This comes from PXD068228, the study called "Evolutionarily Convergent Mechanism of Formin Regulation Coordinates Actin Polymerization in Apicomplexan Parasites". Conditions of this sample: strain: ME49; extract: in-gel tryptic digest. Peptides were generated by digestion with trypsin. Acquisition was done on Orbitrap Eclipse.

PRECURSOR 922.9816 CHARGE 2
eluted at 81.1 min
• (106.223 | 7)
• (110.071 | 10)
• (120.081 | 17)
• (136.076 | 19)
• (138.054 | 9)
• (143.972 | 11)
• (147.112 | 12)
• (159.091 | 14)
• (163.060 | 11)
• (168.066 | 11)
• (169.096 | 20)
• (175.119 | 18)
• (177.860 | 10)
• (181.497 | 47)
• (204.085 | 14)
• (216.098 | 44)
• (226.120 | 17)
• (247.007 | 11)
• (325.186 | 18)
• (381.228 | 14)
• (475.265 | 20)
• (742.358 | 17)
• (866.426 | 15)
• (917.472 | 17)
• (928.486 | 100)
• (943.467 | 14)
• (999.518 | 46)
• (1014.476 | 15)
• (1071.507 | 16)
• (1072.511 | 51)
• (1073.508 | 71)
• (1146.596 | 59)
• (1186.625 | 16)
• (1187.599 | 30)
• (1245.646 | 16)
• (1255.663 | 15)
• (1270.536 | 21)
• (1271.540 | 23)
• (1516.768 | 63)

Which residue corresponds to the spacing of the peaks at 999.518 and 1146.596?
Spacing 147.078 -> phenylalanine (F), residue mass 147.068.

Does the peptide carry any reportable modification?
No, nothing to report.

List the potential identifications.
SQLPSSVFAPALGDAAASR
ID confidence: 0.99

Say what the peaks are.
120.081 imm. F
169.096 internal AP
175.119 y1
216.098 b2
475.265 y5
917.472 b9
928.486 y10
999.518 y11
1146.596 y12
1245.646 y13
1255.663 b13
1516.768 y16

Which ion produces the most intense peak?
You are looking at y10 at m/z 928.486, which corresponds to the last 10 residues (PALGDAAASR), charge 1+.

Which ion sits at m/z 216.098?
That's b2 at m/z 216.098, in other words the first 2 residues (SQ), charge 1+.

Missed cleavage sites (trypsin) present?
None present.